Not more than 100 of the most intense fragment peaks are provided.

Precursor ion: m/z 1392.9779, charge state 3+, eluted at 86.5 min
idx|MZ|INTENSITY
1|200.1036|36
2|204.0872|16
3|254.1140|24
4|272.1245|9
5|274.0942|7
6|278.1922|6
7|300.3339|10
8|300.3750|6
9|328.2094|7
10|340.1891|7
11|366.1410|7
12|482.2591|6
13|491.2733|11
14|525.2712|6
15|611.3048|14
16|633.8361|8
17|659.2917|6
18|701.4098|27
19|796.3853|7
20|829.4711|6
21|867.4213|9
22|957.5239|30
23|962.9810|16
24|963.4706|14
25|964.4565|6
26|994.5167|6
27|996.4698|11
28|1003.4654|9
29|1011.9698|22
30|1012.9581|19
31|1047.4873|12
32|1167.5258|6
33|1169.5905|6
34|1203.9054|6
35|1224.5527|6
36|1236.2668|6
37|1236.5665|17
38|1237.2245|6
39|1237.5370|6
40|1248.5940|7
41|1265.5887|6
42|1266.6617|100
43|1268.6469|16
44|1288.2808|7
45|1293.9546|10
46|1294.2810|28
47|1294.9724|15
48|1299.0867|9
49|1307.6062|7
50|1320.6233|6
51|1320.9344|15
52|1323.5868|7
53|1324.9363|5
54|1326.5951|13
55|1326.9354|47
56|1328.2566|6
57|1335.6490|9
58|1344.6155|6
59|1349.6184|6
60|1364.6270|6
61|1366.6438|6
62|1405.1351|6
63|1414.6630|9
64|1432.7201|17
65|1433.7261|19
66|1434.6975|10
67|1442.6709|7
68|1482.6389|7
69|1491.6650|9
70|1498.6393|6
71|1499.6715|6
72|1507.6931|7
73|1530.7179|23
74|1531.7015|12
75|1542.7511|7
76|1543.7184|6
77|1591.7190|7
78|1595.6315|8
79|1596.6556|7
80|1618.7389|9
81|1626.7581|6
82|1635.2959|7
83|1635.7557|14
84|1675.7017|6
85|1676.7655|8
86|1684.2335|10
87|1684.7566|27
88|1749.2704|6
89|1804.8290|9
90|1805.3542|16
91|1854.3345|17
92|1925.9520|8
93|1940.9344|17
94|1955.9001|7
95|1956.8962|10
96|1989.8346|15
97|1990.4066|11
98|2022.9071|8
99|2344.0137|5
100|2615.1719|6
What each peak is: 328.2094 -> y(2) +FR(+6.02), 491.2733 -> y(3) +Y, 701.4098 -> y(5) +PI, 829.4711 -> y(6) +Q, 957.5239 -> y(7) +Q, 1169.5905 -> y(9) +PD, 1266.6617 -> y(10) +P, 633.8361 -> y(10)²⁺, 1530.7179 -> y(12) +PS(+79.97), 2022.9071 -> y(18), 1011.9698 -> y(18)²⁺, 1047.4873 -> y(19)²⁺ +A, 1491.6650 -> y(28)²⁺, 1591.7190 -> y(30)²⁺ +AE, 1684.2335 -> y(32)²⁺ +GQ, 200.1036 -> b(2) +AQ, 867.4213 -> b(9), 1432.7201 -> y(12)-H3PO4, 962.9810 -> y(18)-H3PO4²⁺, 1003.4654 -> y(18)-NH3²⁺, 1167.5258 -> y(21)-NH3²⁺, 1364.6270 -> y(26)-H3PO4²⁺, 1405.1351 -> y(26)-NH3²⁺, 1442.6709 -> y(28)-H3PO4²⁺, 1542.7511 -> y(30)-H3PO4²⁺, 1804.8290 -> y(35)-H3PO4²⁺, 1990.4066 -> b(39)-NH3²⁺, 254.1140 -> internal-PSS-H2O, 272.1245 -> internal-PSS, 340.1891 -> internal-PLE, 482.2591 -> internal-PSSPL, 525.2712 -> internal-PLEGQ, 611.3048 -> internal-PSSPLE, 1433.7261 -> y(12)-H3PO4 M+1
First choice: AQPSSPLEGQAEGVETTGSQEAPGGGHSPS(+79.97)PPDQQPIYFR(+6.02) - 0.85; or AQPSSPLEGQAEGVETTGSQEAPGGGHS(+79.97)PSPPDQQPIYFR(+6.02) - 0.05
The site of the modification is ambiguous.
Modified residues: phosphorylation on S30 and a heavy SILAC label on R40
Formula: C169[13C]6H265N50O67P
Monoisotopic mass: 4175.8805 Da
Error: +7.5 ppm
Explained intensity: 43%
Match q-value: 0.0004
Source protein: Autophagy-related protein 2 homolog A (ATG2A, Q2TAZ0)
Protein positions: 1626-1665
Organism: Homo sapiens
Observed mass: 4175.912 Da

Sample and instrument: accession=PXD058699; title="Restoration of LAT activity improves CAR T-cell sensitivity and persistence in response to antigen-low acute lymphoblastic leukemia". The sample was obtained from Homo sapiens. Sample conditions: strain: Jurkat (CD22BBz CAR clone) co-incubated with NALM6; material: cells; time: 15 min co-incubation; extract: phosphopeptides (TiO2 and Fe-NTA enrichment); fraction: high pH fraction 11. Enzyme: trypsin. The instrument in this experiment was Q Exactive HF-X; ions were fragmented by HCD.